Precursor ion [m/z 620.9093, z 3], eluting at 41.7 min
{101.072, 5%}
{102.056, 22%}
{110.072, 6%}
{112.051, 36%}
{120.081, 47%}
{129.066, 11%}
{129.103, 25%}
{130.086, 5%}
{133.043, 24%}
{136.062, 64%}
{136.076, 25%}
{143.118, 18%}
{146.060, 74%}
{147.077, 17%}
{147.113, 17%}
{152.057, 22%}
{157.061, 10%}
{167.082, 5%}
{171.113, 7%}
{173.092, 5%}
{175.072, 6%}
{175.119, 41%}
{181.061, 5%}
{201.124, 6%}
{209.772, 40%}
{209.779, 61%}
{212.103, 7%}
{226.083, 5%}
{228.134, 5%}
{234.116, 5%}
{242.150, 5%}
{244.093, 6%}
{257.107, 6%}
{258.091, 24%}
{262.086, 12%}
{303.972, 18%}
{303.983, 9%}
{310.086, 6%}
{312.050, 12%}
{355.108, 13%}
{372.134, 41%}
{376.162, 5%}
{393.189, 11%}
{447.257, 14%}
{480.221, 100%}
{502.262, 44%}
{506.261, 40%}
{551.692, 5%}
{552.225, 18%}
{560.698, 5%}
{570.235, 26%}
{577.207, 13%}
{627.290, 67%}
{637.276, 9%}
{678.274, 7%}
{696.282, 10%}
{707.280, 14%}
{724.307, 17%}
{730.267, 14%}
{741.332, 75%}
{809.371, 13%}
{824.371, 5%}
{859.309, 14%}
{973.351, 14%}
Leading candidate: C[Carbamidomethyl]PNPTC[Carbamidomethyl]ENM[Oxidation]NFSW[Dioxidation]R 90%
Mods: carbamidomethylation on C1, carbamidomethylation on C6, oxidation on M9 and dioxidation on W13; Monoisotopic mass: 1859.7025 Da; Matched intensity: 46%; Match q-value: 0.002; Precursor neutral mass: 1859.706 Da
Fragment assignments: 480.22 y3, 741.33 y5, 627.29 y4, 120.08 immonium F, 372.13 b3, 175.12 y1, 570.24 b5, 133.04 a1, 258.09 b2, 102.06 immonium E, 552.23 b5-H2O, 724.31 y5-NH3, 730.27 b6, 973.35 b8, 859.31 b7, 355.11 b3-NH3, 262.09 int TC[Carbamidomethyl], 393.19 y2, 212.10 int PN, 244.09 int EN, 226.08 int EN-H2O, 376.16 y2-NH3, 824.37 y6-CH4SO

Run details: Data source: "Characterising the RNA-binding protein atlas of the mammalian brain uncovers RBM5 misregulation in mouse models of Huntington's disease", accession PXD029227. Species: Mus musculus. Proteins were subjected to digestion with trypsin. Fragmentation: HCD.